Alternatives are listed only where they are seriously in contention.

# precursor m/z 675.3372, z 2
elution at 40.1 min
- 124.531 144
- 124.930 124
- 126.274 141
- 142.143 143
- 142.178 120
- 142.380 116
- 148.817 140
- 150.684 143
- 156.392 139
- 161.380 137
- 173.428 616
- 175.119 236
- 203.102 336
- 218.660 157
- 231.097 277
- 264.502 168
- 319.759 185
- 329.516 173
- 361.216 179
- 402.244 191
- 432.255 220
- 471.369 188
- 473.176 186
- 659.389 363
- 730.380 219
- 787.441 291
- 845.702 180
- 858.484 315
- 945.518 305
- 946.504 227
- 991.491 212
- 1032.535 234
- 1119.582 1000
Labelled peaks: 175.119 = y1 +R | 361.216 = y3 +VS | 432.255 = y4 +A | 659.389 = y6 +QV | 787.441 = y7 +Q | 858.484 = y8 +A | 945.518 = y9 +S | 1032.535 = y10 +S | 1119.582 = y11 +S | 231.097 = b2 +TE | 203.102 = a2
Putative peptide: TESSSAQQVAVSR
Confidence: 99%
Other contenders: n/a
Modified residues: none
Formula: C53H92N18O23
Theoretical neutral mass: 1348.6583 Da
Precursor mass error: +1.2 ppm
Share of listed intensity explained: 48%
Bonds covered: 9 of 12
Measured neutral mass: 1348.660 Da

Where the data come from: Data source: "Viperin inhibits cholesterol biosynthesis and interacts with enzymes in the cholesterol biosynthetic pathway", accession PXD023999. Taxonomy: Homo sapiens. The study asks how the antiviral protein viperin affects cholesterol biosynthesis and which proteins it binds. FLAG-tagged viperin or empty vector was expressed in HEK293T cells, and anti-FLAG immunoprecipitates were analysed by label-free proteomics in triplicate to define the viperin interactome. Experimental condition: strain: HEK293T; material: cells; genotype: 3x-FLAG empty vector; treatment: anti-FLAG pull-down; extract: anti-FLAG immunoprecipitation. Peptides were produced with trypsin as the protease. Run on Orbitrap Fusion, fragmented with HCD.